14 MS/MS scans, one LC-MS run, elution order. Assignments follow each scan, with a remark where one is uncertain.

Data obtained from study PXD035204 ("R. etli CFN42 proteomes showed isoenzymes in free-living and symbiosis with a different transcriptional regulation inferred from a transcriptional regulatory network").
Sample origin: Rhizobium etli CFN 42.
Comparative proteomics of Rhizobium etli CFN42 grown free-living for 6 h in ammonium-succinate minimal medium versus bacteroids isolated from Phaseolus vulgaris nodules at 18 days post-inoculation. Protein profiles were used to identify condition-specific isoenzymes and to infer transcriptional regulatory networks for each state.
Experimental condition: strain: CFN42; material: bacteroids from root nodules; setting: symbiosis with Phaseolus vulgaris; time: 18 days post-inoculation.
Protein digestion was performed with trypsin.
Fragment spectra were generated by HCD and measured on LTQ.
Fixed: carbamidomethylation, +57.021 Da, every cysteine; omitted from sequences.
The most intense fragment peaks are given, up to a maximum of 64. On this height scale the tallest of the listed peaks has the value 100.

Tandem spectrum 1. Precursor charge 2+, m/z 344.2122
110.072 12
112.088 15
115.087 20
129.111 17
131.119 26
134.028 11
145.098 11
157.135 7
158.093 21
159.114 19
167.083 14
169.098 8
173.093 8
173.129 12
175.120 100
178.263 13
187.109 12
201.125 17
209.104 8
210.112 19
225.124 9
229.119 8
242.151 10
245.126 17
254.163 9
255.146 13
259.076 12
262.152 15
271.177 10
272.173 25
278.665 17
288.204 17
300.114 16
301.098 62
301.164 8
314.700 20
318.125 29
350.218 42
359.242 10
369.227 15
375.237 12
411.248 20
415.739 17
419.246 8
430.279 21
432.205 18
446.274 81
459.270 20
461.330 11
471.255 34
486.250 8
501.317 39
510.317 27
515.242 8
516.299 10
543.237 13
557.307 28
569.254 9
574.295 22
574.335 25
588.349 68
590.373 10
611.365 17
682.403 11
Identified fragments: 175.12 -> y1, 588.35 -> y6, 501.32 -> y5, 158.09 -> y1-NH3, 430.28 -> y4, 159.11 -> a2, 288.20 -> y2, 112.09 -> Imm-R-NH3, 187.11 -> b2, 359.24 -> y3, 271.18 -> y2-NH3, 169.10 -> b2-H2O
ID: VSAAALR
Match confidence: 90%
Alternatives: none found

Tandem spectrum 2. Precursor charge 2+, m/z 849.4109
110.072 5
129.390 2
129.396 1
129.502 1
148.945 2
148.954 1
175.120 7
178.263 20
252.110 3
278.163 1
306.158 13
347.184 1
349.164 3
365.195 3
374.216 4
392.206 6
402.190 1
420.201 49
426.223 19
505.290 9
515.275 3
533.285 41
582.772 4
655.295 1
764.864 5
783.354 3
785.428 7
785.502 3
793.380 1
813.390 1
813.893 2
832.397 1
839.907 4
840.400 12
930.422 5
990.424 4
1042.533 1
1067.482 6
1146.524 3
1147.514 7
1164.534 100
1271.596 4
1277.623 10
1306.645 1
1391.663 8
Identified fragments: nothing assigned
ID: none found

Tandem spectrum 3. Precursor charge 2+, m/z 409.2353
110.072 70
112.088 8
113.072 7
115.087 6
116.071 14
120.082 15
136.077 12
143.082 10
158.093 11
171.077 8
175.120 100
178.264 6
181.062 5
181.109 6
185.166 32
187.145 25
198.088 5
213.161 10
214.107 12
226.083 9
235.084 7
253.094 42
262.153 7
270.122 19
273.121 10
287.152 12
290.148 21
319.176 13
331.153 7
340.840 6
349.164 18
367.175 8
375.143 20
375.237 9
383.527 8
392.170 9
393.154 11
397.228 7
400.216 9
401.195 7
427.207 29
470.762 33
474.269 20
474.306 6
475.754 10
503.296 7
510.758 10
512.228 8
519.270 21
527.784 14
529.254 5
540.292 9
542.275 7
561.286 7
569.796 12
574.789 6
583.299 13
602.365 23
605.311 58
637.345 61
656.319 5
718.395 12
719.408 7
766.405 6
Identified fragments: 175.12 -> y1, 605.31 -> y5, 185.17 -> a2, 474.27 -> y4, 718.40 -> y6, 158.09 -> y1-NH3, 213.16 -> b2, 112.09 -> Imm-R-NH3, 397.23 -> b4-H2O
ID: VLMAVER
Match confidence: 55%
Alternatives: none found

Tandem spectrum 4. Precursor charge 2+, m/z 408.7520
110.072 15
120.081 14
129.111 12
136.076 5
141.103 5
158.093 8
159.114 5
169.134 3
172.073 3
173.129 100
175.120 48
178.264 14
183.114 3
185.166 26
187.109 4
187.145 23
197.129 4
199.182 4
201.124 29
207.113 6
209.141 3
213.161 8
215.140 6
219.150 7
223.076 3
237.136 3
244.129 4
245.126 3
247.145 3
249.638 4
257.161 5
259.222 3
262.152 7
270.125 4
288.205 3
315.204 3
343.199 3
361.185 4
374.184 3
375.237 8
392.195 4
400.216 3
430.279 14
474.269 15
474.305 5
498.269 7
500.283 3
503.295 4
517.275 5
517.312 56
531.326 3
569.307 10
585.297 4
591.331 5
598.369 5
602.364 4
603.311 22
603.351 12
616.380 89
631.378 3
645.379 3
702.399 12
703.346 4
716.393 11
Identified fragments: 173.13 -> a2, 616.38 -> y6, 517.31 -> y5, 175.12 -> y1, 201.12 -> b2, 185.17 -> int(IV-CO), 430.28 -> y4, 158.09 -> y1-NH3, 213.16 -> int(IV), 159.11 -> int(VS-CO), 598.37 -> y6-H2O, 257.16 -> y2-NH3, 187.11 -> int(VS), 244.13 -> int(VSG), 500.28 -> y5-NH3, 183.11 -> b2-H2O, 343.20 -> int(VSGV)
ID: SIVSGVVR
Match confidence: 75%
Alternatives: none found

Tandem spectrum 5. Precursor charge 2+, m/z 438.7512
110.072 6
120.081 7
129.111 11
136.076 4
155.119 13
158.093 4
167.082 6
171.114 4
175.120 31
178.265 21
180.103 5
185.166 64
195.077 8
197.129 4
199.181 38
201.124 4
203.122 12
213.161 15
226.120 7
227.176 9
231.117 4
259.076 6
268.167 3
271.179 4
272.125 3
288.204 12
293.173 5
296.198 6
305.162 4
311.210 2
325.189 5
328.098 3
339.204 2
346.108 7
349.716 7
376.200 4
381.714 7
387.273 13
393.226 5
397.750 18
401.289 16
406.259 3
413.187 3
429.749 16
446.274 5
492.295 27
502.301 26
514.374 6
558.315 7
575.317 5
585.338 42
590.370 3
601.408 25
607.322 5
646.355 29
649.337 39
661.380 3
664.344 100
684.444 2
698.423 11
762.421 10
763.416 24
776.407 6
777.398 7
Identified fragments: 664.34 -> y6, 185.17 -> a2, 175.12 -> y1, 492.30 -> y4, 763.42 -> y7, 429.75 -> p-H2O 2+, 213.16 -> b2, 120.08 -> Imm-F, 607.32 -> y5, 393.23 -> y3, 158.09 -> y1-NH3, 376.20 -> y3-NH3, 305.16 -> y2-NH3, 272.13 -> int(VGD)
ID: LVGDVAFR
Match confidence: 98%
Alternatives: none found
Probable co-eluting peptide: LLM[Oxidation]DVIR (2+), giving 227.18 -> b2, 288.20 -> y2, 387.27 -> y3, 502.30 -> y4, 649.34 -> y5, 762.42 -> y6

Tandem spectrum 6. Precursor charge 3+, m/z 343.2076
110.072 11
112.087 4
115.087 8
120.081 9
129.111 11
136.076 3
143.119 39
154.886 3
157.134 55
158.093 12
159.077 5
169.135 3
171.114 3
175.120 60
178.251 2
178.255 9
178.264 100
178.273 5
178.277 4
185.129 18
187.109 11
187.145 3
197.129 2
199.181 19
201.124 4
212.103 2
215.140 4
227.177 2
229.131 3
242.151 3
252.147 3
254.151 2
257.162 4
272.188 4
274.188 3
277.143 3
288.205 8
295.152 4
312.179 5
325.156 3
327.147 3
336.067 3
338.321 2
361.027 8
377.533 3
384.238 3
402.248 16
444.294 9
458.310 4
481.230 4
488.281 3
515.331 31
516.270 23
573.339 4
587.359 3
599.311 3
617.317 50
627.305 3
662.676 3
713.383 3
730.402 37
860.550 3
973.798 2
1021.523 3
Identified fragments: 175.12 -> y1, 157.13 -> a2, 617.32 -> y5, 730.40 -> y6, 516.27 -> y4, 199.18 -> int(IL-CO), 185.13 -> b2, 158.09 -> y1-NH3, 110.07 -> Imm-H, 120.08 -> Imm-F, 312.18 -> y2, 159.08 -> int(TG), 215.14 -> int(LT), 295.15 -> y2-NH3, 112.09 -> Imm-R-NH3, 187.15 -> int(LT-CO), 599.31 -> y5-H2O, 197.13 -> int(LT-H2O), 227.18 -> int(IL)
ID: IAILTGFHR
Match confidence: 95%
Alternatives: none found

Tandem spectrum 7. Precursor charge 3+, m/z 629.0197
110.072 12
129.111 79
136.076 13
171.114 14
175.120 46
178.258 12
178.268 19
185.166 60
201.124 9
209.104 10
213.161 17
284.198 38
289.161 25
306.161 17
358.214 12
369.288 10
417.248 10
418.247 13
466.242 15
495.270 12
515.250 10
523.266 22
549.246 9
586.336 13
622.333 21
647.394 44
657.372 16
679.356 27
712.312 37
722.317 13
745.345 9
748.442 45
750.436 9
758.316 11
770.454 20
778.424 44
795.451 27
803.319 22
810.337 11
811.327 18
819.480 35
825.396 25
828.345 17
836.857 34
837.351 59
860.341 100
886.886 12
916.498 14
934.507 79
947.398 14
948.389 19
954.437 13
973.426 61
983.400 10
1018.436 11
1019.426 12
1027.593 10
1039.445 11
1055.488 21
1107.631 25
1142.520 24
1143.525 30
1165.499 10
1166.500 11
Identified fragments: nothing assigned
ID: none found

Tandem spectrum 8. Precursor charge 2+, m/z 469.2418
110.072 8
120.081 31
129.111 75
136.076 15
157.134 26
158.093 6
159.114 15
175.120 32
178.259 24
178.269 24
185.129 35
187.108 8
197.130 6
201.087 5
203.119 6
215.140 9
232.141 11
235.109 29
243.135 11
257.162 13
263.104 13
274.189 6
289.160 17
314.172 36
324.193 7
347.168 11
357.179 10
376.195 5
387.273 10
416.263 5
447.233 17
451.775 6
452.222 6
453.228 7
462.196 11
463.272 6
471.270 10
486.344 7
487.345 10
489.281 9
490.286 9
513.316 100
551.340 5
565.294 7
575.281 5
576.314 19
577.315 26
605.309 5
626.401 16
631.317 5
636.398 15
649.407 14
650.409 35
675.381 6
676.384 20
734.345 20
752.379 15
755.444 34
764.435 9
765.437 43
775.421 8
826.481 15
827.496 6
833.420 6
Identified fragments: nothing assigned
ID: unidentified

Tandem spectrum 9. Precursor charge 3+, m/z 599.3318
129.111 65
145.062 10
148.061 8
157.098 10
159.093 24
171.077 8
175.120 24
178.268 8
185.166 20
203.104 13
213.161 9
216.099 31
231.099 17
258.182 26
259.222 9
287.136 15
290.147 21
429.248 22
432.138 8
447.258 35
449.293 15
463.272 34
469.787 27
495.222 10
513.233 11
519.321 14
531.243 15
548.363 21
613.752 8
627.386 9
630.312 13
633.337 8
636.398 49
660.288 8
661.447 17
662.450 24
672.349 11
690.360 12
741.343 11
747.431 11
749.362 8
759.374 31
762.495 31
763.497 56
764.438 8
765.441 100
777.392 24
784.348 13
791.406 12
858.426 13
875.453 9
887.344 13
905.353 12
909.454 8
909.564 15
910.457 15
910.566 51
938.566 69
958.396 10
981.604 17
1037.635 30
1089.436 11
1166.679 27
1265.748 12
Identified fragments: nothing assigned
ID: none found

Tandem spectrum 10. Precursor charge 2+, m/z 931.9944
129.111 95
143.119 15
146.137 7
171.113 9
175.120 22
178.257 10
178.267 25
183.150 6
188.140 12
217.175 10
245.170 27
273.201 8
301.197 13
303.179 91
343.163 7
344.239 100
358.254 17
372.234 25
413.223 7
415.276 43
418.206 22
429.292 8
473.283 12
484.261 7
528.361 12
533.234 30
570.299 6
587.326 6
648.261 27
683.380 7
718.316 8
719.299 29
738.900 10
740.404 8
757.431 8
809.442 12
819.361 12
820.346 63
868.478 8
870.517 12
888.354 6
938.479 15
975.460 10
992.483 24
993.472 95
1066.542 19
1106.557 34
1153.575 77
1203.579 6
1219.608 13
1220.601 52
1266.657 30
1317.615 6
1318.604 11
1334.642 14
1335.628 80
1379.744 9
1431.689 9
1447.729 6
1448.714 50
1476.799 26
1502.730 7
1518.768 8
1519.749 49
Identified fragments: nothing assigned
ID: not identified

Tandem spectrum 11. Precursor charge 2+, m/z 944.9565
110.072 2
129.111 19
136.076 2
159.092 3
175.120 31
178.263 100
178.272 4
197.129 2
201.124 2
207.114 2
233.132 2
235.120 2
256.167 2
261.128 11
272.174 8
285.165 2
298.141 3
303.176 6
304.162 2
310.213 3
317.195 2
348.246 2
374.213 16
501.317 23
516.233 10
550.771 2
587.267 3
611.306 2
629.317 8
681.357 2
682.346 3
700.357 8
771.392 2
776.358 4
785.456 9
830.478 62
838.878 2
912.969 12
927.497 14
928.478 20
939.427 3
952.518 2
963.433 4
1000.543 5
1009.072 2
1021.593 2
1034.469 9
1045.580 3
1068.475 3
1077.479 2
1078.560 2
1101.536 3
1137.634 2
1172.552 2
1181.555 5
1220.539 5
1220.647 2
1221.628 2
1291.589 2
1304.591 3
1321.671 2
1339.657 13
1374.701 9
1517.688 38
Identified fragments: nothing assigned
ID: none found

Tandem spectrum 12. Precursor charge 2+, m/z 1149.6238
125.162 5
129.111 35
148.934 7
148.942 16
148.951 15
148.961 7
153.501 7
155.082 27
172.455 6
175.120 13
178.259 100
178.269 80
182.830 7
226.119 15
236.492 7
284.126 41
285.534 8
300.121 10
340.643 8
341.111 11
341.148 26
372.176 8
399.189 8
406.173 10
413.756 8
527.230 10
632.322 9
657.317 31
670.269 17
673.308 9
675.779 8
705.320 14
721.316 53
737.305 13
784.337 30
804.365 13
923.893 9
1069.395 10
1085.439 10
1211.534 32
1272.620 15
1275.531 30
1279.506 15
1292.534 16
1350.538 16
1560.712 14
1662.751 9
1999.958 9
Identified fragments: nothing assigned
ID: no confident match

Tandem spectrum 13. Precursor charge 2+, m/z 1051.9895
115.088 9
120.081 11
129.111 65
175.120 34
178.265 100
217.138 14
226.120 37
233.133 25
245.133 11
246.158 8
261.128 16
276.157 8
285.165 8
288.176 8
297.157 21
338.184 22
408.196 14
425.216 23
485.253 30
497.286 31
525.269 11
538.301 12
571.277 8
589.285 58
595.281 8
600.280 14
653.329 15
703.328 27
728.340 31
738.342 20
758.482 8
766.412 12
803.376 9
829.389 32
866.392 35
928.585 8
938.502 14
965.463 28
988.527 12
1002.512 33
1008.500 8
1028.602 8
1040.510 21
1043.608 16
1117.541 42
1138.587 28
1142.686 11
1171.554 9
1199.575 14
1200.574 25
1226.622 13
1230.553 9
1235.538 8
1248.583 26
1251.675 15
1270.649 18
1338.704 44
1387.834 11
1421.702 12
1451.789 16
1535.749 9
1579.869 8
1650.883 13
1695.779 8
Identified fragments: nothing assigned
ID: none found

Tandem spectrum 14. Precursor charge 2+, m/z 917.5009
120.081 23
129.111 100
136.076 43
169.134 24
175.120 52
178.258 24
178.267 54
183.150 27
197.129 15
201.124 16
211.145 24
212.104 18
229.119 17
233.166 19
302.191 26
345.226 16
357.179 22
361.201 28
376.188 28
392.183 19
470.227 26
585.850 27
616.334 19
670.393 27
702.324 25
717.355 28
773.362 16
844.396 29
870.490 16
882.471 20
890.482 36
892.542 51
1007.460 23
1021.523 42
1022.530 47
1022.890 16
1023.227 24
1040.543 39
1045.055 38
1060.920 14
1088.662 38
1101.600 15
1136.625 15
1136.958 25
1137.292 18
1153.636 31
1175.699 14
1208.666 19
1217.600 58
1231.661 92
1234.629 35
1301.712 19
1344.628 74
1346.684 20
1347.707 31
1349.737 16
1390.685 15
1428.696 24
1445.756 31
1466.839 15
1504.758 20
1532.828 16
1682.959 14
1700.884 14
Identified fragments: nothing assigned
ID: no reliable match